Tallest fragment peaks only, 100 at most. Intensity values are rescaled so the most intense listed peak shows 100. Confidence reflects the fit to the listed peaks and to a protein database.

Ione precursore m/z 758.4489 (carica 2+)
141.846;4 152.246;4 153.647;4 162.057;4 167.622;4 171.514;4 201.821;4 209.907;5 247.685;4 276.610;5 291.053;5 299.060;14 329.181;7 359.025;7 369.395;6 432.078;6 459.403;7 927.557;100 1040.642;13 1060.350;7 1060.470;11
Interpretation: SLQFLPSIISAALR
P(correct): 0.60
Annotated peaks: 927.557 -> y9 | 1040.642 -> y10 | 329.181 -> b3

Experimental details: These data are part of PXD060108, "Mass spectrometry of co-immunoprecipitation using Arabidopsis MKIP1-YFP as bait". The sample was prepared from Arabidopsis thaliana. The sample: strain: Col-0; extract: anti-YFP co-immunoprecipitate. Proteolysis: trypsin. What were the spectra measured on? Q Exactive. Fragment peaks have been charge-reduced to 1+ wherever their charge could be determined.